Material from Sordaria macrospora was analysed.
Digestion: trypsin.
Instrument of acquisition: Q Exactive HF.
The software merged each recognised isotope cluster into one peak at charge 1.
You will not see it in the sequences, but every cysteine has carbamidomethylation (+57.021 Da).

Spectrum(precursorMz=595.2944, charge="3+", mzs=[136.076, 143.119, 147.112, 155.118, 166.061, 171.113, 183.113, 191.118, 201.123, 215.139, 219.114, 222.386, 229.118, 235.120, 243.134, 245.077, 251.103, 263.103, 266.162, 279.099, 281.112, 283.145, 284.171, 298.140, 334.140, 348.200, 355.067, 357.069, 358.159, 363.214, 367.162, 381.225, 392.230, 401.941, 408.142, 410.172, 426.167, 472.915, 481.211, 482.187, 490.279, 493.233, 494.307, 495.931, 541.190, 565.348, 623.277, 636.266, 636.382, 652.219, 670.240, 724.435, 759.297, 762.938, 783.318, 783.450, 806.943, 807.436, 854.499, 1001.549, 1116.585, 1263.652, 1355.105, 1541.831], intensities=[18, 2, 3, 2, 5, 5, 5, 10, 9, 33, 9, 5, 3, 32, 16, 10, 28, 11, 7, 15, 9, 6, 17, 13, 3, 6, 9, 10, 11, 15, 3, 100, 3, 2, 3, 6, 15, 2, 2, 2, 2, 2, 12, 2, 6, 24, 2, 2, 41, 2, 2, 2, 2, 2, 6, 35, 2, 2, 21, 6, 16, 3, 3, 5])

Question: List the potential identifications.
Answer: {"IEDYFDFAFAALPHK": 0.99}

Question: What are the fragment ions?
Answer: 147.112 [y(1)], 284.171 [y(2)], 381.225 [y(3)], 191.118 [y(3)++], 494.307 [y(4)], 565.348 [y(5)], 636.382 [y(6)], 783.450 [y(7)], 392.230 [y(7)++], 854.499 [y(8)], 1001.549 [y(9)], 1116.585 [y(10)], 1263.652 [y(11)], 243.134 [b(2)], 358.159 [b(3)], 783.318 [b(6)], 266.162 [y(2)-H2O], 363.214 [y(3)-H2O], 215.139 [a(2)], 219.114 [int(FA)], 235.120 [int(PH)], 245.077 [int(ED)], 251.103 [int(DY-CO)], 263.103 [int(FD)], 279.099 [int(DY)], 334.140 [int(DFA)], 348.200 [int(LPH)], 408.142 [int(EDY)], 410.172 [int(FDF)], 426.167 [int(DYF)], 481.211 [int(FDFA)], 541.190 [int(DYFD)], 136.076 [imm(Y)]

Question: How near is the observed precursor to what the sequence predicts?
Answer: The error is -0.2 ppm relative to the theoretical m/z of 595.2945.